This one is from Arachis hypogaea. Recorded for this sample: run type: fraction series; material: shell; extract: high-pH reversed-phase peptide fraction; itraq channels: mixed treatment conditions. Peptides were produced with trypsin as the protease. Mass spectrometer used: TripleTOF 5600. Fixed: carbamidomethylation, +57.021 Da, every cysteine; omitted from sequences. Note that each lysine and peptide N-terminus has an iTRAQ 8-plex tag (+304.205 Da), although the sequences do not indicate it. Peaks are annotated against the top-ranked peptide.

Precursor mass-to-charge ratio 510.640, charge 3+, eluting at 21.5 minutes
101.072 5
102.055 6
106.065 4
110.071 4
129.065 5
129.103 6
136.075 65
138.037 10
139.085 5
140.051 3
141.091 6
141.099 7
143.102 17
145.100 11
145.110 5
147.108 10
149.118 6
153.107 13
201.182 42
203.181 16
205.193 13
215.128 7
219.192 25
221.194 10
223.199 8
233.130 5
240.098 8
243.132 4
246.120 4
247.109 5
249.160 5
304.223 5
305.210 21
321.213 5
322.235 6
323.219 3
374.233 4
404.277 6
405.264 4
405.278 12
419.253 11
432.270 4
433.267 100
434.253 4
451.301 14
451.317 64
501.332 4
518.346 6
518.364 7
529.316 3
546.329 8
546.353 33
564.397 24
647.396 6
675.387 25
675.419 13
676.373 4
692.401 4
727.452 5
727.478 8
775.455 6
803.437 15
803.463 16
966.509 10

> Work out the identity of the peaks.
* 433.267 = b1
* 136.075 = imm Y
* 451.317 = y1
* 546.353 = b2
* 675.387 = b3
* 564.397 = y2
* 305.210 = intact tag
* 803.463 = b4
* 405.278 = a1
* 966.509 = b5
* 727.478 = y3
* 518.364 = a2
* 102.055 = imm E
* 775.455 = a4
* 647.396 = a3
* 101.072 = imm Q
* 243.132 = internal-LE
* 529.316 = b2-NH3

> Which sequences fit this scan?
QLEQYLK (99%)